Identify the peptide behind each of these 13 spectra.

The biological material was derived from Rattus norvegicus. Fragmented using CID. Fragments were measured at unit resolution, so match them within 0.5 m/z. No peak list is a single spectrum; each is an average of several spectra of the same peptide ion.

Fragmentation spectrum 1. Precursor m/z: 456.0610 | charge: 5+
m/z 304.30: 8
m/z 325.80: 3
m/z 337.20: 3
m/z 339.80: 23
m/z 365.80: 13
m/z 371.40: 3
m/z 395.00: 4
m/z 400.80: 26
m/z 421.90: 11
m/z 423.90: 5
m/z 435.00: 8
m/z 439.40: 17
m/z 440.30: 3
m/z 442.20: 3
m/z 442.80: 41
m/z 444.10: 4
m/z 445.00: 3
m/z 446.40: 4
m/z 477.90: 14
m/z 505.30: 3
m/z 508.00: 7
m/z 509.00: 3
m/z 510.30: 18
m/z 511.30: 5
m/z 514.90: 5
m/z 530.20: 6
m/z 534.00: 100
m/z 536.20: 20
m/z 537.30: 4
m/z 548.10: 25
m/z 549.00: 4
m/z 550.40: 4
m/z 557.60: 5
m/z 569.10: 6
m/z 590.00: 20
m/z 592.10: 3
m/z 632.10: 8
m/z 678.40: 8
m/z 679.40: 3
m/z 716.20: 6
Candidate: KPAAAAPAPAPAPAPAPAKPKEEK
Confidence in the match: probable, 90%
Stretches of unproven order: K1-A5, P7-A8, P9-A10, P11-A12, P13-K24
Peak labels: y12++ at 632.10, y12+++ at 421.90, y14+++ at 477.90, y16+++ at 534.00, y18+++ at 590.00, b5+ at 439.40, b6+ at 510.30, b8+ at 678.40, b8++ at 339.80, y10++ or b13-NH3++ at 548.10, b5+ isotope at 440.30, b6+ isotope at 511.30, b8+ isotope at 679.40

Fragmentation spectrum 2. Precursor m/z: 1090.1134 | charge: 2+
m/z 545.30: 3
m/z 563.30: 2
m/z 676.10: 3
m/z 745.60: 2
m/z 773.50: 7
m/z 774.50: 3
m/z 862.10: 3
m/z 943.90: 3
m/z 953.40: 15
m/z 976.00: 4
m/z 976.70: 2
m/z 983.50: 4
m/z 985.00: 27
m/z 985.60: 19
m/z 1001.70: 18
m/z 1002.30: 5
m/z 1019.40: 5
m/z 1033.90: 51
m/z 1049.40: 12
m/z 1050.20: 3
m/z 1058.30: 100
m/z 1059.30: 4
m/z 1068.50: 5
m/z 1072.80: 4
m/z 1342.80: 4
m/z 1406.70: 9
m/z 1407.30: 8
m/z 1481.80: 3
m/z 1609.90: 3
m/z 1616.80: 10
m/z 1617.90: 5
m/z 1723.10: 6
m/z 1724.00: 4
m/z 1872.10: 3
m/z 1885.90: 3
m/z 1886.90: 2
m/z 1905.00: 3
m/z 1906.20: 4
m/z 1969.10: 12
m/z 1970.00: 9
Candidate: LPPGPTPLPIIGNTLQIYM[Oxidation]K
Confidence in the match: secure, 99%
Stretches of unproven order: G4-T6, P7-L8, P9-I10, I11-L15, M19-K20
Peak labels: y12+ at 1406.70, y14+ at 1616.80, y17+ at 1872.10, y18+ at 1969.10, y18++ at 985.00, y19++ at 1033.90, b6+ at 563.30, b8+ at 773.50, b10+ at 983.50, b15+ at 1481.80, b16+ at 1609.90, b17+ at 1723.10, b18+ at 1885.90, y18-H2O++ at 976.00, b6-H2O+ at 545.30, a8+ at 745.60, b8+ isotope at 774.50, y14+ isotope at 1617.90, b17+ isotope at 1724.00, b18+ isotope at 1886.90, y18+ isotope at 1970.00

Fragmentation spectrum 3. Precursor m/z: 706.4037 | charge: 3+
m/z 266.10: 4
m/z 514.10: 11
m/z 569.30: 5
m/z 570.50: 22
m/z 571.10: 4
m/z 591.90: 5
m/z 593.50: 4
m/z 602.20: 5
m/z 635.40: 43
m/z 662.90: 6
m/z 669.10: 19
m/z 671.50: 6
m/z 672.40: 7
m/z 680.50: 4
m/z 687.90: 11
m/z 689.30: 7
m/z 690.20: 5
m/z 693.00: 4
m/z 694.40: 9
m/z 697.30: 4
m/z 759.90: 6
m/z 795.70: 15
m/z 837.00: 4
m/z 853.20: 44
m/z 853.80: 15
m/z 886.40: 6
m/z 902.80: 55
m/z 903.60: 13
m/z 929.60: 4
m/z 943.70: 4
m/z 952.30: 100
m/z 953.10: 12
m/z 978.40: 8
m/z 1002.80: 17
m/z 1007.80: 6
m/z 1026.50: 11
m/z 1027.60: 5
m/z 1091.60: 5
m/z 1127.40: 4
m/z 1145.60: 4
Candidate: ITVVDAIHEIPVKKGEGAQL
Confidence in the match: probable, 90%
Stretches of unproven order: I7-E9, P11-L20
Peak labels: y10+ at 1026.50, y10++ at 514.10, y11++ at 570.50, y14++ at 759.90, y15++ at 795.70, y16++ at 853.20, y17++ at 902.80, y17+++ at 602.20, y18++ at 952.30, y19++ at 1002.80, y19+++ at 669.10, b9+ at 978.40, b10+ at 1091.60, b7-H2O+ or y13-H2O++ at 694.40, y10+ isotope at 1027.60

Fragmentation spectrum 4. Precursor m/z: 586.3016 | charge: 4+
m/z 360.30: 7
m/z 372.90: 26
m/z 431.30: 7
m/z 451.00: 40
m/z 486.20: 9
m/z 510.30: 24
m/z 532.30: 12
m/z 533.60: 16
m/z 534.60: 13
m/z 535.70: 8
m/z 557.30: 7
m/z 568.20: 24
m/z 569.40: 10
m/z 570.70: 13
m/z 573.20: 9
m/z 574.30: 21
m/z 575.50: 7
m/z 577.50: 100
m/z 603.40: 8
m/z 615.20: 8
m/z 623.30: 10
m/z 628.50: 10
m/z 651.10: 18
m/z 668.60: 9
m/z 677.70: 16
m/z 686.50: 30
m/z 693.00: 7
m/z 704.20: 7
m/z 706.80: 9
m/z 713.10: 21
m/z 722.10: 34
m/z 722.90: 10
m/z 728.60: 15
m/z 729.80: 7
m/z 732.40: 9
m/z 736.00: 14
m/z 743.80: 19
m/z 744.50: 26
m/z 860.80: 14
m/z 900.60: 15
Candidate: HSDVALPHTEAAAAAPAEATAGKR
Confidence in the match: secure, 99%
Stretches of unproven order: S2-D3, V4-A5, P7-H8, P16-A17, G22-R24
Peak labels: y3+ at 360.30, y4+ at 431.30, y5+ at 532.30, y6+ at 603.40, y7+ at 732.40, y9+ at 900.60, y9++ at 451.00, y12++ at 557.30, y14++ at 628.50, y15++ at 693.00, y16++ at 743.80, y18++ at 860.80, y18+++ at 574.30, y21+++ at 668.60, y23+++ at 736.00, b5+ at 510.30, b6+ at 623.30, b12++ at 615.20, b13++ at 651.10, b14++ at 686.50, b15++ at 722.10, b15-H2O++ at 713.10

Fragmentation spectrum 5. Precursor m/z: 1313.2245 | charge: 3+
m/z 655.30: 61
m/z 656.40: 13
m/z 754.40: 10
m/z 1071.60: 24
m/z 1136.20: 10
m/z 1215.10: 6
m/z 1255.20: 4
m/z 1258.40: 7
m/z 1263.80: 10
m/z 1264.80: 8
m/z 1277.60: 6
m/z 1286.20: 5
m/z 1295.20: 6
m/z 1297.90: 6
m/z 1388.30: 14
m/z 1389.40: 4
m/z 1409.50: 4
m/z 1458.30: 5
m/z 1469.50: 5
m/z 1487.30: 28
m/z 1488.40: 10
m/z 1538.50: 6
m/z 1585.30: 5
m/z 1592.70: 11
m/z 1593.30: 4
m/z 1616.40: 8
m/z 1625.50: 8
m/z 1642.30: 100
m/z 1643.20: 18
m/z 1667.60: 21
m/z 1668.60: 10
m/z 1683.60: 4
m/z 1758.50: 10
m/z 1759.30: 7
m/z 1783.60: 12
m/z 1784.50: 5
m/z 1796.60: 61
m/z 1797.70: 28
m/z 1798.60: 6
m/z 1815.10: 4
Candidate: LPVLPPM[Oxidation]EEEEEEEEPEEEEEEEEEEVPGEQPK
Confidence in the match: probable, 90%
Stretches of unproven order: L1-V3, P5-E12, P16-E26, P28-E30, Q31-K33
Peak labels: y6+ at 655.30, y7+ at 754.40, y18++ at 1071.60, y19++ at 1136.20, y29++ at 1758.50, y30++ at 1815.10, b12+ at 1409.50, b13+ at 1538.50, b14+ at 1667.60, b15+ at 1796.60, b26++ at 1592.70, b27++ at 1642.30, b30++ at 1783.60, y6+ isotope at 656.40, b14+ isotope at 1668.60, b15+ isotope at 1797.70

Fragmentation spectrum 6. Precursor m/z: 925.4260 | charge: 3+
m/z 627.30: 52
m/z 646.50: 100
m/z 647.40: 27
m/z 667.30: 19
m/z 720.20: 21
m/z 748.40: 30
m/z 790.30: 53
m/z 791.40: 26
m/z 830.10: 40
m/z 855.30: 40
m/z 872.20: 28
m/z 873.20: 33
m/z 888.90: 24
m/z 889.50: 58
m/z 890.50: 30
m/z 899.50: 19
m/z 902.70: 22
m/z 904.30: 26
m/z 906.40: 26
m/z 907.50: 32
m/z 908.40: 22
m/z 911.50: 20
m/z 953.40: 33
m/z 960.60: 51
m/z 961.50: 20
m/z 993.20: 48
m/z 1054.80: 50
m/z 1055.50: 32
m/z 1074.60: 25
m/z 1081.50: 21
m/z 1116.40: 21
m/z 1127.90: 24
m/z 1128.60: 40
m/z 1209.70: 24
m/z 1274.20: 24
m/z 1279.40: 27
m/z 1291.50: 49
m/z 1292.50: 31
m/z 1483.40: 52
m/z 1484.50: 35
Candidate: NIEYFGMGGFYGFPLQYYPYYGK
Confidence in the match: secure, 99%
Stretches of unproven order: N1-I2, G6-M7, G8-F10, P14-L15, P19-K23
Peak labels: y5+ at 627.30, y6+ at 790.30, y7+ at 953.40, y8+ at 1081.50, y10+ at 1291.50, y10++ at 646.50, y11++ at 720.20, y12++ at 748.40, y13++ at 830.10, y16++ at 960.60, y18++ at 1054.80, y19++ at 1127.90, y20++ at 1209.70, y21++ at 1274.20, b5+ at 667.30, b7+ at 855.30, b10+ at 1116.40, b11+ at 1279.40, b13+ at 1483.40, b16++ at 911.50, b17++ at 993.20, b18++ at 1074.60, y6+ isotope at 791.40, y10+ isotope at 1292.50, b13+ isotope at 1484.50

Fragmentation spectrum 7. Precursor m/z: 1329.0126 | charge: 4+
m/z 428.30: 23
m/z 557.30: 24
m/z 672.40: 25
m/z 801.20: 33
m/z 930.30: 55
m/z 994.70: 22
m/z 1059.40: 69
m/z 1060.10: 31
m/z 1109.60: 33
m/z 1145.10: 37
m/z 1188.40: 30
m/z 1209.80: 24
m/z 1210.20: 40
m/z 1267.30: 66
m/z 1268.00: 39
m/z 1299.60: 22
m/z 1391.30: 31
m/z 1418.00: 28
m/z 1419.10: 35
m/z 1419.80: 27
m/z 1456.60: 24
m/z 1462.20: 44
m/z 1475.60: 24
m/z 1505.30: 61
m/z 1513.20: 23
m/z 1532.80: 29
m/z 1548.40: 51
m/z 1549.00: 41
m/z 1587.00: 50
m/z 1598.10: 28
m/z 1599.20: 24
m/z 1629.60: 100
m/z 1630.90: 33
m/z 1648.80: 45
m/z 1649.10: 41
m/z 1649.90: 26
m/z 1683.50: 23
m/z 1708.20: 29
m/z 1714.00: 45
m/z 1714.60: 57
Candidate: KKEVVEEEENGAEEEEEETAEDGEDDDEGDEEDEEEEEEEDEGPVR
Confidence in the match: probable, 90%
Stretches of unproven order: K1-E17, E18-T19, G23-D25, E28-D30, E31-E36, G43-V45
Peak labels: y4+ at 428.30, y5+ at 557.30, y6+ at 672.40, y7+ at 801.20, y8+ at 930.30, y9+ at 1059.40, y10+ at 1188.40, y24++ at 1391.30, y26++ at 1513.20, y27++ at 1548.40, b17++ at 994.70, b19++ at 1109.60, b20++ at 1145.10, b21++ at 1209.80, b22++ at 1267.30, b25++ at 1418.00, b27++ at 1532.80, b30++ at 1683.50, b37+++ at 1419.10, b38+++ at 1462.20, b42+++ at 1629.60, b45+++ at 1714.00, y11-H2O+ at 1299.60

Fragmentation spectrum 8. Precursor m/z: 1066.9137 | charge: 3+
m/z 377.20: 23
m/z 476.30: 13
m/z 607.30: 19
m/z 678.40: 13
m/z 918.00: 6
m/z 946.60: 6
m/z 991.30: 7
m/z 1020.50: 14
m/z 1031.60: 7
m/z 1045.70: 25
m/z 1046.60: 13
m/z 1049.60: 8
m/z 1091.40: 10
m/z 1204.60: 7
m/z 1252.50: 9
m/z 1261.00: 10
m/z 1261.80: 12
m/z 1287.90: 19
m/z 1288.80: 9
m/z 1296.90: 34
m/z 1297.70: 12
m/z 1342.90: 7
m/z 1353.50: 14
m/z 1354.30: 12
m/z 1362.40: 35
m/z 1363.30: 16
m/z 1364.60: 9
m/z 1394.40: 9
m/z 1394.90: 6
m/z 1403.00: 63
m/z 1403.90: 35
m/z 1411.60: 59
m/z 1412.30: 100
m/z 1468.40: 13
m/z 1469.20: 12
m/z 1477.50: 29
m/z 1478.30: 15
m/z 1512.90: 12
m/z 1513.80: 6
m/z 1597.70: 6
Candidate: LSALLPEPLKVIFLVNSGSEANDLAMVMAR
Confidence in the match: probable, 90%
Stretches of unproven order: L1-S17, S19-E20, N22-D23
Peak labels: y3+ at 377.20, y4+ at 476.30, y5+ at 607.30, y6+ at 678.40, y9+ at 1020.50, y10+ at 1091.40, y13+ at 1364.60, b17++ at 918.00, b18++ at 946.60, b23++ at 1204.60, b24++ at 1261.00, b25++ at 1296.90, b26++ at 1362.40, b27++ at 1411.60, b28++ at 1477.50, b29++ at 1512.90, b25-H2O++ at 1287.90, b26-H2O++ at 1353.50, b27-H2O++ at 1403.00, b28-H2O++ at 1468.40, b20-H2O++ or b10-NH3+ at 1045.70, b24-H2O++ or b24-NH3++ at 1252.50

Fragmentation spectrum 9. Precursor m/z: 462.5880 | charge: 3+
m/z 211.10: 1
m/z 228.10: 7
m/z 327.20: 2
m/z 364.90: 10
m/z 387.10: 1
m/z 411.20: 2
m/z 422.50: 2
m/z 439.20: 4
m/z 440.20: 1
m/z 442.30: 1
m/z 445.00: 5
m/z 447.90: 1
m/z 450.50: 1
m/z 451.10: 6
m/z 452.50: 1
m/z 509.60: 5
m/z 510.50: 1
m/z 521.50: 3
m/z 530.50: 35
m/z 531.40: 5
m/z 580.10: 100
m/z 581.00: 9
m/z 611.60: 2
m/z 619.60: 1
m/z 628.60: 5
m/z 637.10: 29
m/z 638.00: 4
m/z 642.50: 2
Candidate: INVESDINGLRR
Confidence in the match: probable, 90%
Stretches of unproven order: E4-S5, I7-R12
Peak labels: y6++ at 364.90, y7++ at 422.50, y9++ at 530.50, y10++ at 580.10, y11++ at 637.10, b2+ at 228.10, b3+ at 327.20, b4-NH3+ at 439.20, b4-NH3+ isotope at 440.20

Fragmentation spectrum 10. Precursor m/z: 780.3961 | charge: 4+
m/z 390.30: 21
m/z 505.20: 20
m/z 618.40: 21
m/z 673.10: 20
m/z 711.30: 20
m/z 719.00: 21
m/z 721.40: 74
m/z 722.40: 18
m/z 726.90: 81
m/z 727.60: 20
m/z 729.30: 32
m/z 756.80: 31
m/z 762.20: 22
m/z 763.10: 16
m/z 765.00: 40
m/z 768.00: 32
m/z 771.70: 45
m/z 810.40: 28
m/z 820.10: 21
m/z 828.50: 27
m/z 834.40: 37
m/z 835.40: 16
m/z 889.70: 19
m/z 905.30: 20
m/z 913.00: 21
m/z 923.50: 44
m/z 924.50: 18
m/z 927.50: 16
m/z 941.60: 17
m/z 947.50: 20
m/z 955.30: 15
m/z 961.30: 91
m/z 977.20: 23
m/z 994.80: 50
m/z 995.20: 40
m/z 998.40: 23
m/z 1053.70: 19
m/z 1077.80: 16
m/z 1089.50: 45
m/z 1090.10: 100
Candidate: HTTIFEVLPQKADRDQYELLCLDNTR
Confidence in the match: secure, 99%
Stretches of unproven order: F5-E6, P9-Q10, A12-D13, R14-E18, N24-R26
Peak labels: y3+ at 390.30, y4+ at 505.20, y5+ at 618.40, y6+ at 721.40, y7+ at 834.40, y8+ at 947.50, y13++ at 820.10, y15++ at 913.00, y16++ at 977.20, y18++ at 1089.50, y18+++ at 726.90, y22+++ at 889.70, y23+++ at 927.50, y25+++ at 994.80, b6+ at 729.30, b7+ at 828.50, b8+ at 941.60, b18-H2O++ at 1077.80, y6+ isotope at 722.40, y7+ isotope at 835.40

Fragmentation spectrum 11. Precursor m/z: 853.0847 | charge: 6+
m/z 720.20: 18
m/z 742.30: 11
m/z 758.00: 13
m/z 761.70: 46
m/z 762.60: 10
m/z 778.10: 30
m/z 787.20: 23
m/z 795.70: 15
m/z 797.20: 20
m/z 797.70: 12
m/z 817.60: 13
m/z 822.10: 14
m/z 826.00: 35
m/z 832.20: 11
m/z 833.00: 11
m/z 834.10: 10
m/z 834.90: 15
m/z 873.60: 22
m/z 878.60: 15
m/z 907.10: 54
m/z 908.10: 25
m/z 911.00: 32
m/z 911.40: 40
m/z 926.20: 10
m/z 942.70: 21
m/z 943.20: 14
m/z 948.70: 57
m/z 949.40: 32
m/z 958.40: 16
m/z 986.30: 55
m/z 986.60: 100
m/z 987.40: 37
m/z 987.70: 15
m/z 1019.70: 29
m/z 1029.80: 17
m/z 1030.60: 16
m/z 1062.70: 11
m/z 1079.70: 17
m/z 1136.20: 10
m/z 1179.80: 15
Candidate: GNVAGDSKNDPPMEAAGFTAQVIILNHPGQISAGYAPVLDC[Carbamidomethyl]HTAHIAC[Carbamidomethyl]K
Confidence in the match: probable, 90%
Stretches of unproven order: G1-D10, P11-A15, G17-I23, L25-P28, G29-A33, Y35-K49
Peak labels: y15++ at 878.60, y16++ at 907.10, y25+++ at 911.00, y26+++ at 948.70, b10+ at 958.40, b15++ at 742.30, b16++ at 778.10, b23++ at 1136.20, b28+++ at 949.40, y27+++ or y18++ at 986.30

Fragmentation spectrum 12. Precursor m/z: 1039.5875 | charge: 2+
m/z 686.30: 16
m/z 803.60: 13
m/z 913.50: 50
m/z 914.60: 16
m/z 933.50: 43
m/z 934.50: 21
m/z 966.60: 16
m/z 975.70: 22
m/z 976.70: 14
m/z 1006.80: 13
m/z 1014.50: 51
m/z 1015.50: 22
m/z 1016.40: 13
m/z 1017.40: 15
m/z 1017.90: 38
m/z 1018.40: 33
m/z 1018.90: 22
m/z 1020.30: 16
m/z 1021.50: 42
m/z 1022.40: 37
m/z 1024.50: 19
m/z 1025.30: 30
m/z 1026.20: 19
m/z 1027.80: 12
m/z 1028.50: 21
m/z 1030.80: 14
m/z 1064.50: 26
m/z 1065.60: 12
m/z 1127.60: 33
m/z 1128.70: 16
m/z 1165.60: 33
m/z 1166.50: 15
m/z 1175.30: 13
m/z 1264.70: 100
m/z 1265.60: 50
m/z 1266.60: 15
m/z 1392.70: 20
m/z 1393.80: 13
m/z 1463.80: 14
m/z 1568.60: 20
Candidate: IVMEAAAKHLTPVTLELGGK
Confidence in the match: probable, 90%
Stretches of unproven order: I1-E4, P12-G19
Peak labels: y9+ at 913.50, y10+ at 1014.50, y11+ at 1127.60, y12+ at 1264.70, y13+ at 1392.70, y14+ at 1463.80, y16++ at 803.60, b7+ at 686.30, b10+ at 1064.50, b11+ at 1165.60, b19++ at 966.60, y18++ or b9-H2O+ at 933.50, parent-H2O++ at 1030.80, y9+ isotope at 914.60, y10+ isotope at 1015.50, b10+ isotope at 1065.60, y11+ isotope at 1128.70, b11+ isotope at 1166.50, y12+ isotope at 1265.60, y13+ isotope at 1393.80

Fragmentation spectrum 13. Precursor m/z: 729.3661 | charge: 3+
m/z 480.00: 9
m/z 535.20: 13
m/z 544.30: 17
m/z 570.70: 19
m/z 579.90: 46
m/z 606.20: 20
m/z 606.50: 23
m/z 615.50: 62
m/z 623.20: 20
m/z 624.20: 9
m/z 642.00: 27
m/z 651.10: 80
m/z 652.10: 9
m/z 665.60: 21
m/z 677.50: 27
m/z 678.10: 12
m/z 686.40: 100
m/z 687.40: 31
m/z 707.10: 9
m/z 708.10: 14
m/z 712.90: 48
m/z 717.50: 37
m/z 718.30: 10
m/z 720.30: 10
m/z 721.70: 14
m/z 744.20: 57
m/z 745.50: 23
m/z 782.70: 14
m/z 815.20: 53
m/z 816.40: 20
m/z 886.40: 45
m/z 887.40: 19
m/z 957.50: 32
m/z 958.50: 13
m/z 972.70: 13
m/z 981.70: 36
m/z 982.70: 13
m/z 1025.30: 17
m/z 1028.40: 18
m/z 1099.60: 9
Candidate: HSDVALPHTEAAAAAPAEATAGK
Confidence in the match: secure, 99%
Stretches of unproven order: D3-L6, T9-E10, P16-K23
Peak labels: y8+ at 744.20, y9+ at 815.20, y10+ at 886.40, y11+ at 957.50, y12+ at 1028.40, y13+ at 1099.60, y15++ at 665.60, y17++ at 782.70, y21++ at 981.70, y22++ at 1025.30, b6+ at 623.20, b7+ at 720.30, b10++ at 544.30, b11++ at 579.90, b12++ at 615.50, b13++ at 651.10, b14++ at 686.40, b15++ at 721.70, b11-H2O++ at 570.70, b15-H2O++ at 712.90, b6+ isotope at 624.20, y10+ isotope at 887.40